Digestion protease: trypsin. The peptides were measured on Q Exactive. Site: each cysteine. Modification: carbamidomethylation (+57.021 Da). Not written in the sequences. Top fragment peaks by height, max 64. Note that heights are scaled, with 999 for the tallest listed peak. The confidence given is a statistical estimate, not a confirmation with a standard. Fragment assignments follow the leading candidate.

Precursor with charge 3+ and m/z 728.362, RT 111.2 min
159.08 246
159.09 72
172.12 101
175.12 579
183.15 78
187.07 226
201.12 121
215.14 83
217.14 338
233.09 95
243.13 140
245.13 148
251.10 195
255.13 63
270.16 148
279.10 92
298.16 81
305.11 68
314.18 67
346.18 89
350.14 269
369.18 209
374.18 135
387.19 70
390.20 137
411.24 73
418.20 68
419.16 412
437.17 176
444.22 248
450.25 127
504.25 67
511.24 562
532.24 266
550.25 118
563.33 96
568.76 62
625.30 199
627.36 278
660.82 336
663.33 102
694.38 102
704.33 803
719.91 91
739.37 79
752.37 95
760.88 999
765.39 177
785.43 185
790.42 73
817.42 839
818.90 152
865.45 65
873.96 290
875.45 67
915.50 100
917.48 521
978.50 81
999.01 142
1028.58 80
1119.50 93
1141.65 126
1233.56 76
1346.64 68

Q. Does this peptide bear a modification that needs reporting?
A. None to report.

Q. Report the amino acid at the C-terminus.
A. Arginine, written R.

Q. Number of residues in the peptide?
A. Residues: 20.

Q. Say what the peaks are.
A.
a2	159.08
y1	175.12
b2	187.07
internal-SL	201.12
internal-YS-H2O	233.09
internal-YS	251.10
b3	350.14
internal-SAID	387.19
b4-H2O	419.16
b4	437.17
y4	444.22
y9(2+)	511.24
b5-H2O	532.24
b5	550.25
y10(2+)	568.76
y11(2+)	625.30
y12(2+)	660.82
b6	663.33
y13(2+)	704.33
y14-NH3(2+)	752.37
y14(2+)	760.88
y15(2+)	817.42
y16-NH3(2+)	865.45
y16(2+)	873.96
y17(2+)	917.48
y18(2+)	999.01

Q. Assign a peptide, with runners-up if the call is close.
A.
#1 DAYSLILSAIDNGSYRPGDR, 0.99

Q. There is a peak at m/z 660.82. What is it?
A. The identity of the m/z 660.82 peak is y12(2+): the last 12 residues (AIDNGSYRPGDR), charge 2+.

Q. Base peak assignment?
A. The m/z 760.88 peak is y14(2+), meaning the last 14 residues (LSAIDNGSYRPGDR), charge 2+.

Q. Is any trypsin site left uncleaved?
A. Count: 0.

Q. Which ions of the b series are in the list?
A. b2, b3, b4, b5 and b6.